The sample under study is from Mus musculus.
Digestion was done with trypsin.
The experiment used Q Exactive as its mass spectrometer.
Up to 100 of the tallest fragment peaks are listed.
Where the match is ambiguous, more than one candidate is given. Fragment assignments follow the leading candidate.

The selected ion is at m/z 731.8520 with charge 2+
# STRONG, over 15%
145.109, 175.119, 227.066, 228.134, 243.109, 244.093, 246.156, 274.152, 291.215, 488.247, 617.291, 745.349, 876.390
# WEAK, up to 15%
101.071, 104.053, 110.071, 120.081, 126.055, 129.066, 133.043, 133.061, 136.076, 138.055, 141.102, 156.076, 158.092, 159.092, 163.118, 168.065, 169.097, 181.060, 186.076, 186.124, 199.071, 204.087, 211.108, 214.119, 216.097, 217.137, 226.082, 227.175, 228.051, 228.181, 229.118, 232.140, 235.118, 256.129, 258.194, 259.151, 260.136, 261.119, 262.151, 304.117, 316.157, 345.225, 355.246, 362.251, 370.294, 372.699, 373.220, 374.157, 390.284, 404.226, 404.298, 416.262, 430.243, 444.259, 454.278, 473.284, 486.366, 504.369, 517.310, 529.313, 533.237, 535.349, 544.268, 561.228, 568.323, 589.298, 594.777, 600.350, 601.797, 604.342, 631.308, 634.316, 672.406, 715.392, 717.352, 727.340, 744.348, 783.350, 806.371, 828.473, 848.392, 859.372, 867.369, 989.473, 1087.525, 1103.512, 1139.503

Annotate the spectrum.
mz,ion
101.071,Q immonium
104.053,M immonium
133.061,y1
145.109,intact tag
243.109,y2-H2O
244.093,y2-NH3
246.156,a1
261.119,y2
274.152,b1
345.225,a2
373.220,b2
488.247,b3
589.298,a4
617.291,b4
717.352,a5
727.340,b5-H2O
745.349,b5
848.392,a6
876.390,b6
989.473,b7
1103.512,b8

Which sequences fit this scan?
[+144.1021]-EVDEQMLNVQN
Estimated probability: 0.99

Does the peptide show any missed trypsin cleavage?
Zero missed sites.

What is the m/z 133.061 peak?
That peak, m/z 133.061, is y1: the last residue (N), charge 1+.

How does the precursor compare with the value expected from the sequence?
The calculated m/z equals 731.8518; accordingly, the error equals +0.2 ppm.